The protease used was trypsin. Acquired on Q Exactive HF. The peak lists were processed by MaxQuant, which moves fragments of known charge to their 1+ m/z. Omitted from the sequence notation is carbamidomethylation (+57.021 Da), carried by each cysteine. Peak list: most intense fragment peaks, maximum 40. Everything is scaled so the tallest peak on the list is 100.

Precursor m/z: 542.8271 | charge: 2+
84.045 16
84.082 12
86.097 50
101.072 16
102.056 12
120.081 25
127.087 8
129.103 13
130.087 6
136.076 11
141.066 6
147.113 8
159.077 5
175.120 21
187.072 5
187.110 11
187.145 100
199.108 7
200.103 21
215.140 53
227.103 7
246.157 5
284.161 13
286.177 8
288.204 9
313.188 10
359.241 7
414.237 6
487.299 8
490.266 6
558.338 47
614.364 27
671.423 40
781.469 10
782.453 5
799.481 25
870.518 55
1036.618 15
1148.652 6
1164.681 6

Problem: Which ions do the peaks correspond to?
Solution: 175.120 [y1 +R], 246.157 [y2 +A], 359.241 [y3 +L], 487.299 [y4 +Q], 558.338 [y5 +A], 671.423 [y6 +I], 799.481 [y7 +Q], 870.518 [y8 +A], 215.140 [b2 +TL], 286.177 [b3 +A], 414.237 [b4 +Q], 782.453 [y7-NH3], 187.145 [a2], 200.103 [int(AQ)], 313.188 [int(LAQ)], 84.045 [imm. Q-NH3], 86.097 [imm. L/I], 101.072 [imm. Q]

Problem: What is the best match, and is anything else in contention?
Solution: TLAQIAQLAR
Probability: 0.99

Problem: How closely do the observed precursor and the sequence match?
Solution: Theory gives m/z 542.8273; the error is then -0.4 ppm.

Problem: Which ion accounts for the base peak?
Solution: You are looking at a2 at m/z 187.145, which corresponds to the first 2 residues (TL), charge 1+, minus CO.

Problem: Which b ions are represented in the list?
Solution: b2, b3 and b4.

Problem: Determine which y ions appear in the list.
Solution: y1, y2, y3, y4, y5, y6, y7 and y8.